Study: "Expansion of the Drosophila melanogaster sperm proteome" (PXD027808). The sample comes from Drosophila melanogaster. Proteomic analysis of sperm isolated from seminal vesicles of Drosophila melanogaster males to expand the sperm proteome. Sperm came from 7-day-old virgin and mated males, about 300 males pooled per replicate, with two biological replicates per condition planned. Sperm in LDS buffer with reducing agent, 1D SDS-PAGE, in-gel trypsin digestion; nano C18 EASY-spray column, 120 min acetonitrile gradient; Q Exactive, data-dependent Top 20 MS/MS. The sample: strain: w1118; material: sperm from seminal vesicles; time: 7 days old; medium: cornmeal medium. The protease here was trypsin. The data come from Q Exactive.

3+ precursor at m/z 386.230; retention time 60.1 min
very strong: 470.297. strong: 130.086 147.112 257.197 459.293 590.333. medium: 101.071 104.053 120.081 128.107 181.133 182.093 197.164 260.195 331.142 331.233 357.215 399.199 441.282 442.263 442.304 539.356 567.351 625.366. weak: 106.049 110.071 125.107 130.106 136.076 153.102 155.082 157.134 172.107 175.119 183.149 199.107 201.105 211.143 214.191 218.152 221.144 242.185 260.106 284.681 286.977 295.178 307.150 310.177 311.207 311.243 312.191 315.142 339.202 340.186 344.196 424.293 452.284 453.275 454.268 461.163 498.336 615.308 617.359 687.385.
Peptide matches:
1. KIDLPMQALK [0.99]
PTMs: none
Explained intensity: 66%
Precursor neutral mass: 1155.668 Da
Order not fixed by the main ion series: K1-I2
Labelled peaks:
101.071: Q immonium
104.053: M immonium
130.086: y(1)-NH3+
147.112: y(1)+
183.149: int LP-CO
211.143: int LP
214.191: a(2)+
242.185: b(2)+
260.106: int MQ
260.195: y(2)+
331.142: int MQA
331.233: y(3)+
339.202: b(3)-H2O+
340.186: b(3)-NH3+
344.196: y(6)++
357.215: b(3)+
441.282: y(4)-H2O+
442.263: y(4)-NH3+
442.304: a(4)+
452.284: b(4)-H2O+
453.275: b(4)-NH3+
459.293: y(4)+
470.297: b(4)+
539.356: a(5)+
567.351: b(5)+
590.333: y(5)+
687.385: y(6)+